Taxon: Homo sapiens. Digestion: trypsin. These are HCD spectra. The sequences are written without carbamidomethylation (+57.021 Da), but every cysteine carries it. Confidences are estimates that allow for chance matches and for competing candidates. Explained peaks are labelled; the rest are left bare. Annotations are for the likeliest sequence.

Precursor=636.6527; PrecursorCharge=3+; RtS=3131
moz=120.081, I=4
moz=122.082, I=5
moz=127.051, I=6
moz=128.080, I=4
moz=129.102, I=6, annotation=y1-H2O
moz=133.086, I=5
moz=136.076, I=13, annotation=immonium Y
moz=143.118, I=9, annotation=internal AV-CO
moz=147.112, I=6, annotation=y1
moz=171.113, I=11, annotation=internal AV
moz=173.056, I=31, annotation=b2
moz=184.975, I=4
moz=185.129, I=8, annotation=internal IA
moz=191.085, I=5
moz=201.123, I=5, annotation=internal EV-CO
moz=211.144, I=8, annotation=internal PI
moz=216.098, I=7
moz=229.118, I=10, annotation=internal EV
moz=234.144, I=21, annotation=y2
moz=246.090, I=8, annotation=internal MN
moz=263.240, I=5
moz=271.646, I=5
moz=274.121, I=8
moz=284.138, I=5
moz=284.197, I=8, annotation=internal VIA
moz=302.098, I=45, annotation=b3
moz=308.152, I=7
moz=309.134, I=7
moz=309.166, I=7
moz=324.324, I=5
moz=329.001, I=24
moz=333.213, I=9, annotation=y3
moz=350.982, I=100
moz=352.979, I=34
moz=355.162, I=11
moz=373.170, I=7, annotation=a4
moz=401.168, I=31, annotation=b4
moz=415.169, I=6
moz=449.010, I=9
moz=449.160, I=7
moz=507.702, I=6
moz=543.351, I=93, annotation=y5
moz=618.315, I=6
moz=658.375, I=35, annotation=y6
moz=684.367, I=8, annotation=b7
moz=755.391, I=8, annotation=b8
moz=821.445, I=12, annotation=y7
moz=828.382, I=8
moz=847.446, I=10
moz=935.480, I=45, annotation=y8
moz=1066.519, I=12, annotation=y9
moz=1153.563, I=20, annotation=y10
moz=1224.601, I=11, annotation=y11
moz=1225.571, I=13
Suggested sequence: GDEVIAVASMNYDPIVSK
Estimated confidence: 99%
Alternative assignments: none found
Modifications: none; Formula: C83H134N20O29S; Calculated monoisotopic mass: 1906.9346 Da; Stretches of unproven order: G1-D2, I5-V7, P14-I15